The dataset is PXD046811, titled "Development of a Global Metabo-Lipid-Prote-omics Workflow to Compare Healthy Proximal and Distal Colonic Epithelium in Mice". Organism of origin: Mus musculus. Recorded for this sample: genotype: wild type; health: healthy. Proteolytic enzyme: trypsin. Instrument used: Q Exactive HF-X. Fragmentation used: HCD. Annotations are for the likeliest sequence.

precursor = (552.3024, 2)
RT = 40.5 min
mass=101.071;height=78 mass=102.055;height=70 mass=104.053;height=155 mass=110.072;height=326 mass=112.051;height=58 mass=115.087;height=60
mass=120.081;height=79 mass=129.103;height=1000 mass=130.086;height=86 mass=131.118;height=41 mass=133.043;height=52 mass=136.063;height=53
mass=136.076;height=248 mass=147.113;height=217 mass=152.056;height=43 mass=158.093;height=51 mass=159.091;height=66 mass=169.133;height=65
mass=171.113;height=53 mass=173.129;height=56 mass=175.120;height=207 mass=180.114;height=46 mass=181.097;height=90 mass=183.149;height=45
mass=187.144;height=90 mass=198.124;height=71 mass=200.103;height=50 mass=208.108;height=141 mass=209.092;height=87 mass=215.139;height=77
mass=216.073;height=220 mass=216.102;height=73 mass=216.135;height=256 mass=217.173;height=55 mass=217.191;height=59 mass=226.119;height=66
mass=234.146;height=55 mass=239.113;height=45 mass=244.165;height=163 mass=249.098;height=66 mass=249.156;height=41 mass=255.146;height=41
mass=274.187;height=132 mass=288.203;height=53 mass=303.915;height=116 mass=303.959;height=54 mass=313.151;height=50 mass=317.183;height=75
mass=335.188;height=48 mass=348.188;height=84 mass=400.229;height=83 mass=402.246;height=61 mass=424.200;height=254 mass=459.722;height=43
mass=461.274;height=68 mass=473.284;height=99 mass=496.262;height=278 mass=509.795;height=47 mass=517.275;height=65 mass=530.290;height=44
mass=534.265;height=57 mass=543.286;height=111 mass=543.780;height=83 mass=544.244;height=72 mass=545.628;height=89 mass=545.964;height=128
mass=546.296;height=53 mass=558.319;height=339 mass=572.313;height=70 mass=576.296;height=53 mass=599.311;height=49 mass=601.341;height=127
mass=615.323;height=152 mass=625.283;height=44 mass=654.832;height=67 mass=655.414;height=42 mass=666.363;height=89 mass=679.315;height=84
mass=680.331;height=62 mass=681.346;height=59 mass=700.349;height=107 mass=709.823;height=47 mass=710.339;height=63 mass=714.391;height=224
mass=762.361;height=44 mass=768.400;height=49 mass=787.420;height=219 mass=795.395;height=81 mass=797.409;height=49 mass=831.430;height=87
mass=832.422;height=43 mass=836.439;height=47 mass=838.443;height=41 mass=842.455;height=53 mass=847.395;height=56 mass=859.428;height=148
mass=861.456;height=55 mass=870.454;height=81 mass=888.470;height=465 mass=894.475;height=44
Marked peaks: 101.071 (imm. Q); 158.093 (y1-NH3); 159.091 (imm. W); 175.120 (y1); 198.124 (b2-H2O); 216.135 (b2); 288.203 (y2); 317.183 (b3); 402.246 (y3); 473.284 (y4); 601.341 (y5); 787.420 (y6); 870.454 (y7-H2O); 888.470 (y7)
First choice: SKTWQANLR
Confidence: very strong, 99%
Mods: none; Monoisotopic mass: 1102.5883 Da; Share of listed intensity explained: 18%; Bonds covered: 7 of 8; Protein match: Eukaryotic translation initiation factor 4E (Eif4e, P63073); Measured neutral mass: 1102.590 Da; Residues the ladder does not order: S1-K2